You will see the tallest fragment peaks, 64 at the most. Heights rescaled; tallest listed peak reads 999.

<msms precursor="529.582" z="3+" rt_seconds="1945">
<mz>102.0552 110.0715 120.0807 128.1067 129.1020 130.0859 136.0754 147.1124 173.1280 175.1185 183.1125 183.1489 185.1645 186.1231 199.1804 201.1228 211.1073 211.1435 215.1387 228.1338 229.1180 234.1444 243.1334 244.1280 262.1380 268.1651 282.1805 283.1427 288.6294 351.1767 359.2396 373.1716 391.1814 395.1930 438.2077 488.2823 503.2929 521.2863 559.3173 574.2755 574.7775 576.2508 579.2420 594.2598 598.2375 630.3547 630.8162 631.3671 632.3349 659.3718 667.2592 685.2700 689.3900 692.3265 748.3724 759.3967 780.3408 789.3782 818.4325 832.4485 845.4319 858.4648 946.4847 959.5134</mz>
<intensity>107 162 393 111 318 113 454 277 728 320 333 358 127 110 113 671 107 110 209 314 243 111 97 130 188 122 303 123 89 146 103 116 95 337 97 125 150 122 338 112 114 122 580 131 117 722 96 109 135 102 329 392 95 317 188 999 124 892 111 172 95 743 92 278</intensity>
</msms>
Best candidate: NVHSC(+57.02)SIPLGMEDK (prob. 99%)
Molecular formula: C65H107N19O23S2; Calculated mass: 1585.7229 Da; Bond coverage: 10 of 13; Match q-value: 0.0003; Protein: Uncharacterized protein LOC116289133 (LOC116289133, A0A6P8H652); Observed mass: 1585.724 Da; Stretches of unproven order: N1-H3, G10-M11
Marked peaks:
* 102.06 = Imm-E
* 110.07 = Imm-H
* 129.10 = y1-H2O+
* 130.09 = y1-NH3+
* 147.11 = y1+
* 186.12 = a2+
* 244.13 = y2-H2O+
* 262.14 = y2+
* 268.17 = int. PLG
* 351.18 = b3+
* 373.17 = y3-H2O+
* 391.18 = y3+
* 395.19 = y7++
* 438.21 = b4+
* 579.24 = y5+
* 598.24 = b5+
* 667.26 = b6-H2O+
* 685.27 = b6+
* 692.33 = y6+
* 780.34 = b7-H2O+
* 789.38 = y7+

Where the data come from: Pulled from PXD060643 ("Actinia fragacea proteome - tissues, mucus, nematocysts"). The sample was prepared from Actinia fragacea. Conditions of this sample: material: nematocysts; extract: SDT buffer protein extract, trypsin digest. The peptides come from proteins digested with trypsin. Acquisition instrument: Q Exactive HF.